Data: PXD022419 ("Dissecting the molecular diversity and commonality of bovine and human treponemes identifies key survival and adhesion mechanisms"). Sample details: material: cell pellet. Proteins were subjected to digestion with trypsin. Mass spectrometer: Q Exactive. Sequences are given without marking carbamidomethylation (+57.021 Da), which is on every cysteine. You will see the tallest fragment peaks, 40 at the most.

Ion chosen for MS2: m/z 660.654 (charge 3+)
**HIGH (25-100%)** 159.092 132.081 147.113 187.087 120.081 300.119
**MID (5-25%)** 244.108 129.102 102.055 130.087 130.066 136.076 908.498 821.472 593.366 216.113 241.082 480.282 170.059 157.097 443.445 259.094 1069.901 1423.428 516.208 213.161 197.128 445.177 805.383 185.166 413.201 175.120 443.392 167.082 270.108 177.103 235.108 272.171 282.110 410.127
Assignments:
102.055: E immonium
120.081: F immonium
129.102: y1-H2O
130.087: y1-NH3
147.113: y1
159.092: W immonium
197.128: y3²⁺
216.113: a2
235.108: SF internal
241.082: EE-H2O internal
244.108: b2
259.094: EE internal
282.110: PSD-H2O internal
300.119: PSD internal
413.201: PSDI internal
480.282: y4
593.366: y5
821.472: y7
Proposed sequence: GWWEEEASPSDILSFVK - 90%
Mods: none; Explained intensity: 60%; Bond coverage: 6 of 16; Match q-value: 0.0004; From protein: 4-alpha-glucanotransferase (FUT82_07830, A0A0B7GU09); Protein positions: 551-567; Order not shown by the fragments: G1-W2, W3-S10, D11-I12, F15-V16